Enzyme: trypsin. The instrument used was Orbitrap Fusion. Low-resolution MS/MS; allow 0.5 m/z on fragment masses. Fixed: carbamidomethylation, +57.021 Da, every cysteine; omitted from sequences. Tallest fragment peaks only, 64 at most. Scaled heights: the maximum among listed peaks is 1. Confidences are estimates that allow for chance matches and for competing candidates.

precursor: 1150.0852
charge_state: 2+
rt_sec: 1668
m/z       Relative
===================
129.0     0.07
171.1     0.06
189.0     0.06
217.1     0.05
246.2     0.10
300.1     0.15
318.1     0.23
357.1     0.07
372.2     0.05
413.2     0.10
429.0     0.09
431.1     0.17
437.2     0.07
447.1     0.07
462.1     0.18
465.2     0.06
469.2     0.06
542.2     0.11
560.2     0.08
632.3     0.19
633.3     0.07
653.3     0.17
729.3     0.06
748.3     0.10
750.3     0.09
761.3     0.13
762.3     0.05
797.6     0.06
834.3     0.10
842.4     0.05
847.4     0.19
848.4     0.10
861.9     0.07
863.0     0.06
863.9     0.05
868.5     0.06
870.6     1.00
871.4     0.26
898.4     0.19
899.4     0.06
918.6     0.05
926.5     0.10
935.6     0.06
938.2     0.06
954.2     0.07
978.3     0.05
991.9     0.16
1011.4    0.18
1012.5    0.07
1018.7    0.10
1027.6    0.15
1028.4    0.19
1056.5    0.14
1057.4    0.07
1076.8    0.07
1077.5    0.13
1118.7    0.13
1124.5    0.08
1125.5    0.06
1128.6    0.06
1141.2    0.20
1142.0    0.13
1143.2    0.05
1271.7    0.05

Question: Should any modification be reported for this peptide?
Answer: Nope.

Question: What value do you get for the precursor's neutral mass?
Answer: 2298.156 Da = 2 × (m/z − 1.00728).

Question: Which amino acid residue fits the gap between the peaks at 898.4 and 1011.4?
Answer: The interval measures 113.0 and matches leucine or isoleucine (L/I), residue mass 113.1.

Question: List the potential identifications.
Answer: TSELEPFSHFILHEGLSEVK 99%

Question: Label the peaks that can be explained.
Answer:
129.0 y1-18
171.1 b2-18
189.0 b2
246.2 y2
300.1 b3-18
318.1 b3
357.1 y3-18
413.2 b4-18
431.1 b4
462.1 y4
542.2 b5-18
560.2 b5
632.3 y6
633.3 y6 13C
748.3 y13^2
761.3 y7
762.3 y7 13C
870.6 y15^2
898.4 y8
899.4 y8 13C
991.9 y17^2
1011.4 y9
1012.5 y9 13C
1027.6 b18^2
1028.4 b9
1124.5 y10
1125.5 y10 13C
1141.2 p-18^2
1142.0 p-17^2
1271.7 y11

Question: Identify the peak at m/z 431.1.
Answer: The ion at m/z 431.1 is b4, corresponding to the first 4 residues (TSEL), charge 1+.